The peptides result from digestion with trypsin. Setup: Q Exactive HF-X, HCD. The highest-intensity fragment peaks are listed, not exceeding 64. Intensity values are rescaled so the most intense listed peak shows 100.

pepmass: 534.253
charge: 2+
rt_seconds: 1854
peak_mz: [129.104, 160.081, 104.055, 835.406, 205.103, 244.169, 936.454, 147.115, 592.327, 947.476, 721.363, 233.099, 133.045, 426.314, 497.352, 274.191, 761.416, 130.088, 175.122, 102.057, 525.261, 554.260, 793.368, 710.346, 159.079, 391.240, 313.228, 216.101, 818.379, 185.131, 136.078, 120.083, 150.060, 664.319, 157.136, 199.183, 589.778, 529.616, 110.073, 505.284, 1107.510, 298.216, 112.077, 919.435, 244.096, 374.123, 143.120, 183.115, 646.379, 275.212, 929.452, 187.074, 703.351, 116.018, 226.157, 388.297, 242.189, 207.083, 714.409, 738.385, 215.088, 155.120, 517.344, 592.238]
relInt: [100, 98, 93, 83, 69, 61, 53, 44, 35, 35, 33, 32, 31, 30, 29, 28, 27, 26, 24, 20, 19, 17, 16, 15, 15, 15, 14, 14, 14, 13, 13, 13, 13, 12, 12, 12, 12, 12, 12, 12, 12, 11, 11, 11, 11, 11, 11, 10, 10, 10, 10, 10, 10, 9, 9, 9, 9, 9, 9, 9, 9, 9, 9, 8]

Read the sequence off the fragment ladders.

The precursor's neutral mass is 1066.491 Da, given m/z 534.253 and charge 2+.

y series, read from the C-terminus, starting from water plus a proton (19.018):
y1 147.115: +128.097 = K
y2 244.169: +97.054 = P
y3 391.240: +147.071 = F
y4 505.284: +114.044 = N
y6 721.363: +216.079 = a mass that would fit D + T, or E + S
y7 835.406: +114.043 = N
y8 936.454: +101.048 = T
Taking the last y ion from MH+ leaves 131.04 = M

Result: MTN<gap 216.079>NFPK, incomplete where a mass is shown.

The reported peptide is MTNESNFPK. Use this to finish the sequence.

- ES: calculated 216.075, observed 216.079
Whole peptide: calculated 1066.475 Da, measured 1066.491.

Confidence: 99%
Fragment ions:
E immonium 102.06
M immonium 104.06
F immonium 120.08
y_1-H2O 129.10
y_1-NH3 130.09
y_1 147.12
a_2 205.10
b_2-H2O 215.09
y_2-H2O 226.16
b_2 233.10
y_2 244.17
y_3 391.24
y_4 505.28
y_6-H2O 703.35
y_6 721.36
y_7-NH3 818.38
y_7 835.41
y_8-NH3 919.44
y_8 936.45